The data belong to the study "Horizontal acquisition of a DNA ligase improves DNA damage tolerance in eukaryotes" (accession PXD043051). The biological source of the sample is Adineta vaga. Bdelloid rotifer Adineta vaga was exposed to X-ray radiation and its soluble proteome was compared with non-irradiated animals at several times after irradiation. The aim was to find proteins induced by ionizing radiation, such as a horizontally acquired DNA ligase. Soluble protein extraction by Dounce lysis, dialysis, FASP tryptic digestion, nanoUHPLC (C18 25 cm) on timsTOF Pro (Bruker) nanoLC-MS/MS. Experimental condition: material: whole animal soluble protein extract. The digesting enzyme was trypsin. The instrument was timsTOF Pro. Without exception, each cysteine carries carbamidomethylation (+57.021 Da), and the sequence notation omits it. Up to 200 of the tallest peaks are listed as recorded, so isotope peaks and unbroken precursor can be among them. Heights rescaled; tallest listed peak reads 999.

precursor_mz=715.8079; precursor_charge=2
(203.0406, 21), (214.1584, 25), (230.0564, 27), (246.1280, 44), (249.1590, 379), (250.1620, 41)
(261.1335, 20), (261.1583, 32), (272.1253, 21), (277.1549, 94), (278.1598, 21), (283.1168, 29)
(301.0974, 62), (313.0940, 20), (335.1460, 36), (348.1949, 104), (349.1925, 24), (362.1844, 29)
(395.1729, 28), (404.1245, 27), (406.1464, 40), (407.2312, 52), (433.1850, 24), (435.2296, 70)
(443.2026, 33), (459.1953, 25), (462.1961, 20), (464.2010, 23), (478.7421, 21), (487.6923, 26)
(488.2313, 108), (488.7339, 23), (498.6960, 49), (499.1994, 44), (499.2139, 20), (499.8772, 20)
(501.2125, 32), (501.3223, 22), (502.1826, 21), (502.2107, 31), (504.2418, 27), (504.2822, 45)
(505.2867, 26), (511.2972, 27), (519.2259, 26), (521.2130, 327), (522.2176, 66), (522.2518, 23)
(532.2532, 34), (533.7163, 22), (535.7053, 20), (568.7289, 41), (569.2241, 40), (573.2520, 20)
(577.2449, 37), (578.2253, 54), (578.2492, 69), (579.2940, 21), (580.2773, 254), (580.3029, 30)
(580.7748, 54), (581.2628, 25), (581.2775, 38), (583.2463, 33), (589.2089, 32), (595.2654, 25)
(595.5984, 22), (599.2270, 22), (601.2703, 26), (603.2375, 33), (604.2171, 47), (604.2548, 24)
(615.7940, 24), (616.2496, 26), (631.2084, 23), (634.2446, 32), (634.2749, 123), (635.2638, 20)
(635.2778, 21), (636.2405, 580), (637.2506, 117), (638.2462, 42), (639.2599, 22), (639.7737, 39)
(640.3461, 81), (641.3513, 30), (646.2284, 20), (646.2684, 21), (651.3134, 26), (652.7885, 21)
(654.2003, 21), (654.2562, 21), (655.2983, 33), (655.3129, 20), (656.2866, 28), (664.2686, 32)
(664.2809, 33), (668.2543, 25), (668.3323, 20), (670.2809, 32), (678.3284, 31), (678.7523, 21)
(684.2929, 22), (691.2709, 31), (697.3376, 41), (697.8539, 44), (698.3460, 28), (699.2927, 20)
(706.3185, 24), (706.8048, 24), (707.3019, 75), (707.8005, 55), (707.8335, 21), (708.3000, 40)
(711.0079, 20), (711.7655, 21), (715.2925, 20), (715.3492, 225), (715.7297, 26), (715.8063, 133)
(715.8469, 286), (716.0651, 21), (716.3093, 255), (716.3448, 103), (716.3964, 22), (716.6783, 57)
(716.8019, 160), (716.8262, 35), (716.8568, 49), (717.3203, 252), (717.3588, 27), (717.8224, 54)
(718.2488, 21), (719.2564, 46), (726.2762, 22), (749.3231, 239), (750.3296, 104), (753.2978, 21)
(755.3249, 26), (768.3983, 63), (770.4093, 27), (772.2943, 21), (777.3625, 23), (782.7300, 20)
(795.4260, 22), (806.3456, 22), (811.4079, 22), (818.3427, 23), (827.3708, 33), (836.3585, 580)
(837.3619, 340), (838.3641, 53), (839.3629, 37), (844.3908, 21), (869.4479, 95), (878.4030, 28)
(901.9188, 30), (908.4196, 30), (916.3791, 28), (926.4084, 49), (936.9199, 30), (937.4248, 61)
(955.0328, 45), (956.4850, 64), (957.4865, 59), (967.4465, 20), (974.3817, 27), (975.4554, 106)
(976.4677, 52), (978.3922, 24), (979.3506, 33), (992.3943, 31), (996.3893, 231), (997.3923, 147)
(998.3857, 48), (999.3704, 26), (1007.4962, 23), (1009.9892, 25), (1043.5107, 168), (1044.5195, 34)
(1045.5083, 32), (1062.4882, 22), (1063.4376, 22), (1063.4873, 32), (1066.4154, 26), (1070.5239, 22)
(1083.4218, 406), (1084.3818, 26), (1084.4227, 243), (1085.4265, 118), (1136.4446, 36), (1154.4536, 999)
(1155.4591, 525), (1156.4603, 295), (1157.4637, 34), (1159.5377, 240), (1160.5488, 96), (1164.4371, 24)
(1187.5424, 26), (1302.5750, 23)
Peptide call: YIASCSIDGECR [99%]
Molecular formula: C57H91N17O22S2; Calculated monoisotopic mass: 1429.5966 Da; Precursor mass error: +3.2 ppm; Intensity explained: 51%; Backbone bonds with an ion: 10 of 11; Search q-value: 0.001; Neutral mass: 1429.601 Da; Residues whose order the peaks leave open: C11-R12
Marked peaks:
| m/z | ion |
|---|---|
| 1154.4536 | y(10) |
| 636.2405 | y(5) |
| 836.3585 | y(7) |
| 1155.4591 | y(10) 13C |
| 1083.4218 | y(9) |
| 249.1590 | a(2) |
| 837.3619 | y(7) 13C |
| 521.2130 | y(4) |
| 1156.4603 | y(10) 13C2 |
| 1084.4227 | y(9) 13C |
| 749.3231 | y(6) |
| 996.3893 | y(8) |
| 997.3923 | y(8) 13C |
| 715.8063 | prec(2+) |
| 634.2749 | y(11)(2+) |
| 1085.4265 | y(9) 13C2 |
| 348.1949 | b(3) |
| 750.3296 | y(6) 13C |
| 277.1549 | b(2) |
| 707.3019 | prec-NH3(2+) |
| 435.2296 | b(4) |
| 522.2176 | y(4) 13C |
| 707.8005 | prec-NH3(2+) 13C |
| 838.3641 | y(7) 13C2 |
| 407.2312 | a(4) |
| 498.6960 | y(8)(2+) |
| 499.1994 | y(8)(2+) 13C |
| 568.7289 | y(10)-H2O(2+) |
| 250.1620 | a(2) 13C |
| 708.3000 | prec-NH3(2+) 13C2 |
| 839.3629 | y(7) 13C3 |
| 577.2449 | b(5)-H2O |
| 335.1460 | y(2) |
| 1136.4446 | y(10)-H2O |
| 1157.4637 | y(10) 13C3 |
| 664.2809 | b(6)-H2O |
| 979.3506 | y(8)-NH3 |
| 595.2654 | b(5) |
| 706.8048 | prec-H2O(2+) |
| 978.3922 | y(8)-H2O |
| 464.2010 | y(3) |
| 777.3625 | b(7)-H2O |
| 818.3427 | y(7)-H2O |
| 278.1598 | b(2) 13C |
Likely co-fragmented peptide: QFANCDQQLSSTQEHINK, 3+, precursor 716.67. Ions: y(2) 261.1583, y(4) 511.2972, y(5) 640.3461, y(6) 768.3983, y(7) 869.4479, y(8) 956.4850, b(8) 992.3943, y(9) 1043.5107